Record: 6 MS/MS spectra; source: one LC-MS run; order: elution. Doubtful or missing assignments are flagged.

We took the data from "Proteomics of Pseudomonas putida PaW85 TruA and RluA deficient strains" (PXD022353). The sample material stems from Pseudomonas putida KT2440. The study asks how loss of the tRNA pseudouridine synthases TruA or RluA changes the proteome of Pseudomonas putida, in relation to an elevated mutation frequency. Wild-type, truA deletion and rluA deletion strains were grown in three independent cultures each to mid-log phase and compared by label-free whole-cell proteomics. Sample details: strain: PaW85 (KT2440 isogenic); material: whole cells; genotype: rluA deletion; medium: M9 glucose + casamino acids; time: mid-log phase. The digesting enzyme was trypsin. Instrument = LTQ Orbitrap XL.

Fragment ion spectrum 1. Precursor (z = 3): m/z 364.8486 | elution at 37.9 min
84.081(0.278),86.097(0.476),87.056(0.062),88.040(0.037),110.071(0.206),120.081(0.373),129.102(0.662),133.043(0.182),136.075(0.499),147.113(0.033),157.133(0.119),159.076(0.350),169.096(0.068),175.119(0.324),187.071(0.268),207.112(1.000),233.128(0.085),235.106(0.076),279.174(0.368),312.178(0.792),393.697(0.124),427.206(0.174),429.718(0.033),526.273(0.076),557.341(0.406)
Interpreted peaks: immonium K-NH3 (84.081); immonium N (87.056); immonium D (88.040); immonium F (120.081); y1-H2O+ (129.102); y1+ (147.113); a2+ (207.112); b2+ (235.106); y5++ (279.174); y8++ (429.718); y5+ (557.341)
Possible identities:
1) SFDADPANKK (confidence 90%)
Modified residues: none | Calculated monoisotopic mass: 1091.5247 Da | Precursor error: -0.7 ppm | Order not shown by the fragments: S1-F2, D3-D5, P6-K9

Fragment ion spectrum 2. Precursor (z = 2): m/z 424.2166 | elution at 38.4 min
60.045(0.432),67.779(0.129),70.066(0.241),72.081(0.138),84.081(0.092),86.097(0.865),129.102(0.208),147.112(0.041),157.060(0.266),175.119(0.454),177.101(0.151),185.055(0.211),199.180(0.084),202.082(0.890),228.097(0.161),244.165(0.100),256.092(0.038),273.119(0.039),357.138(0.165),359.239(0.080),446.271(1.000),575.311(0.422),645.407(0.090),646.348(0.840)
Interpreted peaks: a1+ (60.045); immonium L/I (86.097); y1+ (175.119); b2-NH3+ (185.055); b2+ (202.082); b3-NH3+ (256.092); b3+ (273.119); y3+ (359.239); y4+ (446.271); y5+ (575.311); y6+ (646.348)
Possible identities:
1) SNAESALR (confidence 99%)
Modified residues: none | Calculated monoisotopic mass: 846.4195 Da | Precursor error: -1.1 ppm | Order not shown by the fragments: S1-N2, A6-L7

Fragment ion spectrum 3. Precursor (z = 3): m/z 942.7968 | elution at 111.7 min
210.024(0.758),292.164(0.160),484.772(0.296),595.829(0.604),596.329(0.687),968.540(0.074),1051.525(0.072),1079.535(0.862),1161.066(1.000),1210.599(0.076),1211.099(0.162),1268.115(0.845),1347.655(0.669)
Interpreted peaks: b2+ (292.164); y7++ (484.772); y7+ (968.540); y19++ (1079.535); y20++ (1161.066); y21++ (1210.599); y21++ M+1 (1211.099); y22++ (1268.115)
Possible identities:
1) YKDVYGGEVTTYAAQPDPERKPWR (confidence 60%)

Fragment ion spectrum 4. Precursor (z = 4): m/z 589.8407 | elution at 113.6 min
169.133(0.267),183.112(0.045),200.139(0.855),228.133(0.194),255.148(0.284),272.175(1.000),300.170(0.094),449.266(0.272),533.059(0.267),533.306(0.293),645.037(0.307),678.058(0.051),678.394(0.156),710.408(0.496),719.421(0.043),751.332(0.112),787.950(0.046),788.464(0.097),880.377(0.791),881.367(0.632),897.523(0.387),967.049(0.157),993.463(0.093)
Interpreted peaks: a2+ (200.139); b2+ (228.133); y9++ (449.266); y21++++ (533.059); y21++++ M+1 (533.306); y19+++ (645.037); y20+++ (678.058); y21+++ (710.408); y14++ (719.421); y15++ (787.950); y9+ (897.523); y19++ (967.049)
Possible identities:
1) NIPVGSTIHGIELKPGKGAQIAR (confidence 90%)
Modified residues: none | Calculated monoisotopic mass: 2355.3387 Da | Precursor error: -2.1 ppm | Order not shown by the fragments: N1-I2, G5-I8, G10-K14, P15-R23

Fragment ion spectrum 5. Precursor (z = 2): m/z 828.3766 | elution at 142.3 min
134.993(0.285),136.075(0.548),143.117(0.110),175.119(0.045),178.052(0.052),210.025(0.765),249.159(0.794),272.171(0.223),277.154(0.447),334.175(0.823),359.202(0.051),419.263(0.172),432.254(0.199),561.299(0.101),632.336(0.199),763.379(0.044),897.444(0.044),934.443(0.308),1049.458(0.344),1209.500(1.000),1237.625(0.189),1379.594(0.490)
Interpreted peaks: immonium Y (136.075); y1+ (175.119); a2+ (249.159); b2+ (277.154); b3+ (334.175); y4+ (432.254); y5+ (561.299); y6+ (632.336); y7+ (763.379); y9+ (934.443); y10+ (1049.458); y11+ (1209.500); y13+ (1379.594)
Possible identities:
1) YLGIC(cam)DGNMAEGSLR (confidence 99%)
Modified residues: carbamidomethylation on C5 | Calculated monoisotopic mass: 1654.7443 Da | Precursor error: -3.4 ppm | Order not shown by the fragments: Y1-L2, G7-N8, G12-L14

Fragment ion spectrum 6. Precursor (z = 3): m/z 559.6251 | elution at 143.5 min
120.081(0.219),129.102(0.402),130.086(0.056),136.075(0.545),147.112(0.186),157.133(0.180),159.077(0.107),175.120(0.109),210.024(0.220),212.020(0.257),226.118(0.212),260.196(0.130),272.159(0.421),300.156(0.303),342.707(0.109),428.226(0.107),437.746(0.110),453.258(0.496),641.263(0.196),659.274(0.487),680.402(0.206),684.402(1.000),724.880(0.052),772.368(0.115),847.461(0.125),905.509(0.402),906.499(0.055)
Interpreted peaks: immonium F (120.081); y1-H2O+ (129.102); y1-NH3+ (130.086); immonium Y (136.075); y1+ (147.112); int(SA) (159.077); int(PQ) (226.118); int(SAL) (272.159); y8++ (453.258); b6-H2O+ (641.263); b6+ (659.274); y6+ (680.402); b7+ (772.368); y8+ (905.509)
Possible identities:
1) HFDTSALPQYGTLVK (confidence 90%)
Modified residues: none | Calculated monoisotopic mass: 1675.8570 Da | Precursor error: -2.1 ppm | Order not shown by the fragments: H1-A6, P8-Q9, Y10-V14